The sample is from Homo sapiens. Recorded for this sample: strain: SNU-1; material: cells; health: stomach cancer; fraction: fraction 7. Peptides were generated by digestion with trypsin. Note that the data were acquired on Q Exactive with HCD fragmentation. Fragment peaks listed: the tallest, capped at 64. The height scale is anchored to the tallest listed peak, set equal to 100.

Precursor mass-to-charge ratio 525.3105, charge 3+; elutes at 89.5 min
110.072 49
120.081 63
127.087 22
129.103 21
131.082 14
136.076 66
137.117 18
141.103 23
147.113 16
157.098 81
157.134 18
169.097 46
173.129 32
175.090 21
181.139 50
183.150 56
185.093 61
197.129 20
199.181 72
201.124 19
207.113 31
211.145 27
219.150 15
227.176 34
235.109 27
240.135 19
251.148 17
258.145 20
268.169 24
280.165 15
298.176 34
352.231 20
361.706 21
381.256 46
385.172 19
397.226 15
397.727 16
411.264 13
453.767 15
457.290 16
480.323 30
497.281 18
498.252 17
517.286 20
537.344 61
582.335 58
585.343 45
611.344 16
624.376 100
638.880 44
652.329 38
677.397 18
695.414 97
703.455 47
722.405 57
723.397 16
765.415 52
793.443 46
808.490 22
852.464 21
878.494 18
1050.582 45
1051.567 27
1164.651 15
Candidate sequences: {"SPILLGSLAHQIYR(+6.02)": "99%"}
Modified residues: a heavy SILAC label on R14
Monoisotopic mass: 1572.9083 Da
Matched intensity: 54%
Cleavages seen: 11 of 13
Taxon: Homo sapiens
Measured neutral mass: 1572.910 Da
Order taken from the database: S1-P2, I12-Y13
Peak assignments: 181.139 y1; 457.290 y3; 585.343 y4; 722.405 y5; 361.706 y5^2+; 793.443 y6; 397.226 y6^2+; 453.767 y7^2+; 497.281 y8^2+; 1050.582 y9; 582.335 y10^2+; 638.880 y11^2+; 695.414 y12^2+; 185.093 b2; 298.176 b3; 411.264 b4; 517.286 y9-17^2+; 280.165 b3-18; 157.098 a2; 173.129 SL-28 internal; 183.150 PI-28 internal; 199.181 IL-28 internal; 201.124 SL internal; 211.145 PI internal; 227.176 IL internal; 240.135 LGS-18 internal; 258.145 LGS internal; 110.072 imm. H; 136.076 imm. Y